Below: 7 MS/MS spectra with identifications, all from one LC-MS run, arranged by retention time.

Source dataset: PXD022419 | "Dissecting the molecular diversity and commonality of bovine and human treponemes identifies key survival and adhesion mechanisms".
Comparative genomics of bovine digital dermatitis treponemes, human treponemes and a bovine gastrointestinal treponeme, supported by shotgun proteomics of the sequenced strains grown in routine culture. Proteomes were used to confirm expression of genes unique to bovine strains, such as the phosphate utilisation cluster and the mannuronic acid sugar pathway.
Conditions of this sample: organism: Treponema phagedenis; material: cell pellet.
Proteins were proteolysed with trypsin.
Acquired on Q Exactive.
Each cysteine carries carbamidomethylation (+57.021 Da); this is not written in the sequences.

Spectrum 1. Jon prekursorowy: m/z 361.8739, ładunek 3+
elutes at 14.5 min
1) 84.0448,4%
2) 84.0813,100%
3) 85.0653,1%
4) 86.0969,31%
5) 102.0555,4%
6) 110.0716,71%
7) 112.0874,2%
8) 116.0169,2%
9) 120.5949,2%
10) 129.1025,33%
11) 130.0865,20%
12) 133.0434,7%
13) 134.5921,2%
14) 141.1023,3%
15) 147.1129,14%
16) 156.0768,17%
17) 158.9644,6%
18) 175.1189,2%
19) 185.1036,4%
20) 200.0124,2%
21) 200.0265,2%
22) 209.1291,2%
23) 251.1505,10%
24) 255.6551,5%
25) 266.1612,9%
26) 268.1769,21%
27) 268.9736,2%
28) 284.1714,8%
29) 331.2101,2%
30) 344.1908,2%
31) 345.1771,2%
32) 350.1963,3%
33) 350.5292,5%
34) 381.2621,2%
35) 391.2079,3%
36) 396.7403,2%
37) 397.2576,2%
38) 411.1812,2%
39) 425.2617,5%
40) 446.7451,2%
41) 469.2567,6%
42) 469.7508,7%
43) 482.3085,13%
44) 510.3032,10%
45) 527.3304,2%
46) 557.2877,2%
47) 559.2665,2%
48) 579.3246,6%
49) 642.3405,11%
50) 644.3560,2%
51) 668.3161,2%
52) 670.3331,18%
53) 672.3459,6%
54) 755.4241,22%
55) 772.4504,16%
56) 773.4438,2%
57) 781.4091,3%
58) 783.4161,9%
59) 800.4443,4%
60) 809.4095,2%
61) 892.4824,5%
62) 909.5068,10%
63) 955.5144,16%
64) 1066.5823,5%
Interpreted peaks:
y1: 147.1129
y2: 284.1714
y3: 397.2576
y4: 557.2877
y7: 955.5144
b4: 527.3304
b6: 800.4443
b7++: 469.2567
y1-H2O: 129.1025
y1-NH3: 130.0865
y2-H2O: 266.1612
y5-H2O: 668.3161
y6-H2O: 781.4091
y6-H2O++: 391.2079
y7-NH3++: 469.7508
b2-NH3: 268.1769
b2-NH3++: 134.5921
b3-NH3: 381.2621
b4-NH3: 510.3032
b4-NH3++: 255.6551
b5-NH3: 670.3331
b6-NH3: 783.4161
a6: 772.4504
int LH: 251.1505
int CLH: 411.1812
int RLEC: 559.2665
immonium E-H2O: 84.0448
immonium K-NH3: 84.0813
immonium L/I: 86.0969
immonium E: 102.0555
immonium H: 110.0716
immonium R-NH3: 112.0874
immonium C(cam): 133.0434
Hits:
1. KRLECLHK: 0.99
Mods: only the fixed ones
Precursor error: -1.9 ppm
Bonds covered: 5 of 7

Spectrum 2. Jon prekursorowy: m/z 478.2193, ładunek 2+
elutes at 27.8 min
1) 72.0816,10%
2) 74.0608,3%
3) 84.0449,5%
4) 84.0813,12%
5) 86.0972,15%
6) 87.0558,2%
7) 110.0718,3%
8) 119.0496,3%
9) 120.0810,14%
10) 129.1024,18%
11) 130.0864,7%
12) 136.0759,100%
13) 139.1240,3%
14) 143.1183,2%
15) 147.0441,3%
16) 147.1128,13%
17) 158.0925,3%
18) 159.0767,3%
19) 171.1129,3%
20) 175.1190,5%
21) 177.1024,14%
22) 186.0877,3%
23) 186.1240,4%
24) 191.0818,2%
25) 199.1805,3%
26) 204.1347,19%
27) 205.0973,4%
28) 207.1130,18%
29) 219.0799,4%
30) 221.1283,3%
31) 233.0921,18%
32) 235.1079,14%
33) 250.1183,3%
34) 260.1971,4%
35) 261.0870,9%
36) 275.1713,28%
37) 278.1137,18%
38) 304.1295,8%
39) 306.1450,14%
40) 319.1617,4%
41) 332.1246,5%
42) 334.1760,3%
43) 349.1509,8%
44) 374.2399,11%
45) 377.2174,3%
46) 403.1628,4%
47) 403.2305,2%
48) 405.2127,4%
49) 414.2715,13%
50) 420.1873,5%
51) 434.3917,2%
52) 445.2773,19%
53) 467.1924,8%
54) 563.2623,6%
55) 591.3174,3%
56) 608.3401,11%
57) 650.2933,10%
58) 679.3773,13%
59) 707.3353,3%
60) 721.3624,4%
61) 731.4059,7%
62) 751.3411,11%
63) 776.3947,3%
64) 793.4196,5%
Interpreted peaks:
y1: 175.1190
y3: 403.2305
y4: 563.2623
y5: 650.2933
y6: 751.3411
b2: 205.0973
b3: 306.1450
y1-NH3: 158.0925
a2: 177.1024
immonium V: 72.0816
immonium T: 74.0608
immonium E-H2O: 84.0449
immonium F: 120.0810
Hits:
1. GFTSCVER: 0.99
Mods: only the fixed ones
Precursor error: +1.2 ppm
Bonds covered: 5 of 7
From protein: Aminotransferase class I/II-fold pyridoxal phosphate-dependent enzyme (FUT82_11420, A0A0B7GXY0)
Apparently also in the isolation window: YNAYAVAGK (2+, m/z 478.75): y1 147.1128, y2 204.1347, y3 275.1713, b2 278.1137, b3 349.1509, y4 374.2399, y5 445.2773, y6 608.3401, y7 679.3773, y8 793.4196

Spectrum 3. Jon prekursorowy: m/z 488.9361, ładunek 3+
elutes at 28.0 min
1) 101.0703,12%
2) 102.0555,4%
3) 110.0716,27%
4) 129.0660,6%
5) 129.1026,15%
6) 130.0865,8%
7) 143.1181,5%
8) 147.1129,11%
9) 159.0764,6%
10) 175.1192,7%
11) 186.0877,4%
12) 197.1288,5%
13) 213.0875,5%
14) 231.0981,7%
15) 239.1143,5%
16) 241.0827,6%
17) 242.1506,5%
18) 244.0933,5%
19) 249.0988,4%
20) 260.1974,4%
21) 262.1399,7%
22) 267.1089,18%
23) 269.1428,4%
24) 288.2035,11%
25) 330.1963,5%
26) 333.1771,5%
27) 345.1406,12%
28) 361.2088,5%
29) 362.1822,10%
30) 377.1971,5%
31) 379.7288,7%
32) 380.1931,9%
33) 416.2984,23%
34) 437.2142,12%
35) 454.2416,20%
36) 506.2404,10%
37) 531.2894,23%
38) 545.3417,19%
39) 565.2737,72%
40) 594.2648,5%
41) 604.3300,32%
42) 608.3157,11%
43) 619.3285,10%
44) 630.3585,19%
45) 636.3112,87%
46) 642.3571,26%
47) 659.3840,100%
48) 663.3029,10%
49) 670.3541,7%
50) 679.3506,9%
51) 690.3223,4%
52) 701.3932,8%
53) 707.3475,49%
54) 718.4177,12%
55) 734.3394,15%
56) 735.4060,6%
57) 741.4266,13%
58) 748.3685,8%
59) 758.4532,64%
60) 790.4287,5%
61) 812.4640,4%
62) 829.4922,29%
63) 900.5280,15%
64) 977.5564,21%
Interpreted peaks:
y1: 147.1129
y3: 416.2984
y4: 545.3417
y5: 659.3840
y5++: 330.1963
y6: 758.4532
y6++: 379.7288
y7: 829.4922
y8: 900.5280
b2: 267.1089
b3: 380.1931
b4: 437.2142
b5: 565.2737
b6: 636.3112
b7: 707.3475
y1-H2O: 129.1026
y1-NH3: 130.0865
y5-NH3: 642.3571
y6-NH3: 741.4266
y7-NH3: 812.4640
b2-H2O: 249.0988
b3-H2O: 362.1822
b7-NH3: 690.3223
a2: 239.1143
a6: 608.3157
a7: 679.3506
int GQ: 186.0877
int AAV: 242.1506
int NE: 244.0933
immonium Q: 101.0703
immonium E: 102.0555
immonium H: 110.0716
Hits:
1. HEIGQAAVNELRK: 0.99
Mods: none
Precursor error: +1.4 ppm
Bonds covered: 10 of 12
From protein: Kinase, PfkB family (FUT82_03075, A0A0B7GU92)
Apparently also in the isolation window: NNEIEAMR (2+, m/z 488.73): y1 175.1192, y3 377.1971, y4 506.2404, y5 619.3285, y6 748.3685

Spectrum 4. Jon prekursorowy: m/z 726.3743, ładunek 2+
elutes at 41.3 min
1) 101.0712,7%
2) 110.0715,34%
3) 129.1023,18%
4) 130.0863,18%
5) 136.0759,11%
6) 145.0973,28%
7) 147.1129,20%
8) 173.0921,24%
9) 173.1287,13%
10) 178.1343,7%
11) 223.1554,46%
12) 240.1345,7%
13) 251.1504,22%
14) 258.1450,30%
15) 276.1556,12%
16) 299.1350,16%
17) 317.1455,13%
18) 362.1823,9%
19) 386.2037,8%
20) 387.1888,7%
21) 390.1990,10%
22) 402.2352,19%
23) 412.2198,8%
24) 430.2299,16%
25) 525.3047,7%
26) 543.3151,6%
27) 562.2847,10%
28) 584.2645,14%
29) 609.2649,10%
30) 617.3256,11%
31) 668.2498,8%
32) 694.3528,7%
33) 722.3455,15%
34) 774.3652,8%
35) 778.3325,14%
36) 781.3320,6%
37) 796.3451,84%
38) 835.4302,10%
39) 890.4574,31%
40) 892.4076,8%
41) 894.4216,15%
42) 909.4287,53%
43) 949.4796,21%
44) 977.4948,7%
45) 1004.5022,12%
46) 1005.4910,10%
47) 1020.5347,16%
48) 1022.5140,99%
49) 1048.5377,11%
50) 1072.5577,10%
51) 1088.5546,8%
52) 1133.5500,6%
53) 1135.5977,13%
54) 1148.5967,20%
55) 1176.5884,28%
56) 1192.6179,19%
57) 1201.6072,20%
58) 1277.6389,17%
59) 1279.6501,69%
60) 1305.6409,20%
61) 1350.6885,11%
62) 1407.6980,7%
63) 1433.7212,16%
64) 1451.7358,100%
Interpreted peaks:
y1: 147.1129
y2: 276.1556
y9: 1088.5546
b10: 1176.5884
b11: 1305.6409
y1-H2O: 129.1023
y1-NH3: 130.0863
y2-H2O: 258.1450
y3-H2O: 387.1888
a2: 173.1287
a10: 1148.5967
a11: 1277.6389
precursor: 1451.7358
immonium Q: 101.0712
immonium Y: 136.0759
Hits:
1. SIYTNQNIIEEK: 0.90
Mods: none
Precursor error: +2.5 ppm
Bonds covered: 3 of 11
From protein: Prolyl oligopeptidase family serine peptidase (FUT82_14215, A0A0B7GV30)

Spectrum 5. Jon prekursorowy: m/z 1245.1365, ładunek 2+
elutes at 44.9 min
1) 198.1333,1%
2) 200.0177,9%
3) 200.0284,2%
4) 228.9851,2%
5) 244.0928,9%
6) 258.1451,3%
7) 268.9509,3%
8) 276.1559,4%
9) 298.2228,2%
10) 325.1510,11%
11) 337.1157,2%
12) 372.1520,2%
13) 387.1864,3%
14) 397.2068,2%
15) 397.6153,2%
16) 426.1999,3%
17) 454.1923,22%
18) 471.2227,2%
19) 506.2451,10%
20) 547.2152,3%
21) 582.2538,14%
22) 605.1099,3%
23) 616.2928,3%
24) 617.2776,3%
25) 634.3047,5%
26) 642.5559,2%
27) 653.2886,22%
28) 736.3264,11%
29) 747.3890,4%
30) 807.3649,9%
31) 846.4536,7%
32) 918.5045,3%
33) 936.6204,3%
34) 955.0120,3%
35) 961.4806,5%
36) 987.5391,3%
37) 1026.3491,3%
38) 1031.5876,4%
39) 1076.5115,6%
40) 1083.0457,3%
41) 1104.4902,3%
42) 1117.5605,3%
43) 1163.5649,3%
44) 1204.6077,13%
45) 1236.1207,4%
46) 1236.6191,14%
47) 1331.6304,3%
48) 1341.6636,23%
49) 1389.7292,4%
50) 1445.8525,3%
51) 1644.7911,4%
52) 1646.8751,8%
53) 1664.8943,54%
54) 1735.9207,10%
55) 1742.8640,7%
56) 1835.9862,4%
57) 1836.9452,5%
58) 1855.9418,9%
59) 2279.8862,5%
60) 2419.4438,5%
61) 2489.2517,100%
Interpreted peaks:
y2: 276.1559
y4: 506.2451
y5: 634.3047
y6: 747.3890
y7: 846.4536
y8: 961.4806
y9: 1076.5115
y10: 1204.6077
y11: 1341.6636
y14: 1664.8943
y15: 1735.9207
y16: 1836.9452
y19++: 1083.0457
b3: 325.1510
b4: 454.1923
b5: 582.2538
b6: 653.2886
b16: 1742.8640
b17: 1855.9418
y2-H2O: 258.1451
y3-H2O: 387.1864
y5-H2O: 616.2928
y5-NH3: 617.2776
y14-H2O: 1646.8751
b7-H2O: 736.3264
b8-H2O: 807.3649
b21-NH3++: 1163.5649
a4: 426.1999
precursor-H2O++: 1236.1207
precursor-NH3++: 1236.6191
precursor: 2489.2517
int NE: 244.0928
int NEQ: 372.1520
int VNEQ: 471.2227
Hits:
1. [Gln->pyro-Glu]-QVNEQATAPLIHKDDVIQTEEK: 0.99
Mods: cyclisation to pyroglutamate on the N-terminus
Precursor error: +5.6 ppm
Bonds covered: 15 of 21
From protein: Uncharacterized protein (FUT82_10830, A0A0B7GVH1)

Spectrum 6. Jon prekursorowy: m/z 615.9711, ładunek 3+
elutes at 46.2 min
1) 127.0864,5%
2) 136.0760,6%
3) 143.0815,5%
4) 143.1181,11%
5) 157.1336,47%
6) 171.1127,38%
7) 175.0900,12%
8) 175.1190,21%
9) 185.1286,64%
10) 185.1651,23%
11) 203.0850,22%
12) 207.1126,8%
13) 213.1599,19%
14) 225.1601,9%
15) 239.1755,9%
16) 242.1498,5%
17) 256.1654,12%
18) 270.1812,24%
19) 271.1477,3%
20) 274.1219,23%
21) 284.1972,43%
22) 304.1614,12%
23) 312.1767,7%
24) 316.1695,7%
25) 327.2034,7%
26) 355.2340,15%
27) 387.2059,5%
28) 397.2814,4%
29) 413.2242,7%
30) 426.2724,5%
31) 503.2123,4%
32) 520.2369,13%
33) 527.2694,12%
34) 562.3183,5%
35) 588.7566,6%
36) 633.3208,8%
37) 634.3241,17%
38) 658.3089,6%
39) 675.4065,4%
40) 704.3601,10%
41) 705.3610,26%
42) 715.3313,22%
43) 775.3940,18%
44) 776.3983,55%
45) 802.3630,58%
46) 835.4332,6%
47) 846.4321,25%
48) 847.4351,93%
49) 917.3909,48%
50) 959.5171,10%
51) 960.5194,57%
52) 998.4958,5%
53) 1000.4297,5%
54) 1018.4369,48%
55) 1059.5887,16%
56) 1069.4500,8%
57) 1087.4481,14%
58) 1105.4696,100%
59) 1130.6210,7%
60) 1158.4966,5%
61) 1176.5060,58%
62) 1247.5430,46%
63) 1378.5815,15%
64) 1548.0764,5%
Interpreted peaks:
y1: 175.1190
y2: 312.1767
y3: 413.2242
y4: 527.2694
y5: 658.3089
y6: 715.3313
y7: 802.3630
y8: 917.3909
y9: 1018.4369
y10: 1105.4696
y11: 1176.5060
y11++: 588.7566
y12: 1247.5430
y13: 1378.5815
b2: 185.1286
b3: 284.1972
b4: 397.2814
y9-H2O: 1000.4297
y11-H2O: 1158.4966
a2: 157.1336
int AA: 143.0815
int AM-CO: 175.0900
int LV-CO: 185.1651
int AM: 203.0850
int LV: 213.1599
int AMA: 274.1219
int LAM: 316.1695
int LAMA: 387.2059
Hits:
1. ALVLAMAASTDSGMNTHR: 0.99
Mods: none
Precursor error: +2.3 ppm
Bonds covered: 16 of 17
From protein: Uridine phosphorylase (deoD, A0A0B7GV64)
Apparently also in the isolation window: VAVIAAAISEER (2+, m/z 614.85): b2 171.1127, b3 270.1812, y2 304.1614, y4 520.2369, y5 633.3208, y6 704.3601, y7 775.3940, y8 846.4321, y9 959.5171

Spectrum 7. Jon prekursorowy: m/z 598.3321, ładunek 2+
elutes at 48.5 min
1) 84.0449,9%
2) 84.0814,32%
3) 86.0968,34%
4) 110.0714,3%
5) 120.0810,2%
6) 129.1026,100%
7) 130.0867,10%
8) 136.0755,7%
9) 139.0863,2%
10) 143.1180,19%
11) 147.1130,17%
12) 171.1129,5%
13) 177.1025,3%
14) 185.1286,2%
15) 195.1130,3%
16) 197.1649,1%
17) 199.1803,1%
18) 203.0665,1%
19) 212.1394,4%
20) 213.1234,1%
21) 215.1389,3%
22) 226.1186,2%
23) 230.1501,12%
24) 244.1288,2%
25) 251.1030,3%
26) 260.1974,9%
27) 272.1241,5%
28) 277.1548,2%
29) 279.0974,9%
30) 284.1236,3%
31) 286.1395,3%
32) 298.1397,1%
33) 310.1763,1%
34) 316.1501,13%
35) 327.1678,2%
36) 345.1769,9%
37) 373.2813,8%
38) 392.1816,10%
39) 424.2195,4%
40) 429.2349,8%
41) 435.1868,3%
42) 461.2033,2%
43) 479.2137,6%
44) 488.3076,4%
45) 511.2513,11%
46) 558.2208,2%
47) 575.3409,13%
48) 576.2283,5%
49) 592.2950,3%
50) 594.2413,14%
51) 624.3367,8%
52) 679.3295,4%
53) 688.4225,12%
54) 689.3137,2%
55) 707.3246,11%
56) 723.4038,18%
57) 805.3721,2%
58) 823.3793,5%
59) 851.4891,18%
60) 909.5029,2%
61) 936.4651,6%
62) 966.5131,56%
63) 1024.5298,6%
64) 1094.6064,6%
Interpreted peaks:
y1: 147.1130
y2: 260.1974
y3: 373.2813
y4: 488.3076
y5: 575.3409
y6: 688.4225
y7: 851.4891
y8: 966.5131
y9: 1094.6064
b2: 230.1501
b3: 345.1769
b7: 823.3793
b8: 936.4651
y1-H2O: 129.1026
y1-NH3: 130.0867
b2-H2O: 212.1394
b2-NH3: 213.1234
b3-H2O: 327.1678
b7-H2O: 805.3721
int SD: 203.0665
int KD: 244.1288
int DY-CO: 251.1030
int YL: 277.1548
int DY: 279.0974
int LSD-H2O: 298.1397
int LSD: 316.1501
int DYL: 392.1816
int LSDL: 429.2349
int DYLS: 479.2137
immonium K-NH3: 84.0814
immonium L/I: 86.0968
immonium Y: 136.0755
Hits:
1. TKDYLSDLIK: 0.99
Mods: none
Precursor error: +0.0 ppm
Bonds covered: 9 of 9
From protein: Dipeptidase (FUT82_00965, A0A0B7H1H7)
Apparently also in the isolation window: GIDSVVLSGGYK (2+, m/z 597.82): b2 171.1129, b3 286.1395, y2 310.1763, y4 424.2195, y5 511.2513, y6 624.3367, y7 723.4038, y9 909.5029, y10 1024.5298